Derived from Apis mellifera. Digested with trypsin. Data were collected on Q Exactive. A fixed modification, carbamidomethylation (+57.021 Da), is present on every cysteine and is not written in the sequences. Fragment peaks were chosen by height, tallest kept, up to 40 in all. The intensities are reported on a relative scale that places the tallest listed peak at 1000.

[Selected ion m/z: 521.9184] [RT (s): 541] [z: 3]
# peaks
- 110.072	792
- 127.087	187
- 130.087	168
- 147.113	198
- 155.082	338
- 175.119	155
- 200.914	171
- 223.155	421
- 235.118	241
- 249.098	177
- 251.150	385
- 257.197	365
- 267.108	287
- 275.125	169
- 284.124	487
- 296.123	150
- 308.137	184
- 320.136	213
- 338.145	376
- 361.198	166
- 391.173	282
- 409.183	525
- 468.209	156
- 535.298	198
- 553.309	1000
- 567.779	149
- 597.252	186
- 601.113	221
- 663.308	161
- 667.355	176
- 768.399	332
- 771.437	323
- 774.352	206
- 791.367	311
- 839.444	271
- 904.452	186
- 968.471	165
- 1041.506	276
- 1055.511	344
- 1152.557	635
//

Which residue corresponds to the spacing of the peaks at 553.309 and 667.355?
The match is asparagine (N): gap 114.046, residue mass 114.043.

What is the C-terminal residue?
Lysine (K).

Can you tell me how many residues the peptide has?
A total of 16 residues.

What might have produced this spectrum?
* AGPGEPSEATNPHTAK, high

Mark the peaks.
  147.113 y1
  553.309 y5
  667.355 y6
  768.399 y7
  839.444 y8
  968.471 y9
  1055.511 y10
  1152.557 y11
  130.087 y1-NH3
  535.298 y5-H2O
  567.779 y11-H2O^2+
  284.124 int. PGE
  468.209 int. PGEPS
  597.252 int. PGEPSE
  110.072 immonium H

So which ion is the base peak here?
The peak at m/z 553.309 comes from y5, that is, the last 5 residues (PHTAK), charge 1+.

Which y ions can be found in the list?
y1, y5, y6, y7, y8, y9, y10 and y11.

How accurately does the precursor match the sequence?
By calculation the m/z is 521.9181, which means an error of +0.6 ppm.

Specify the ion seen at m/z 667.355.
m/z 667.355: y6, the last 6 residues (NPHTAK), charge 1+.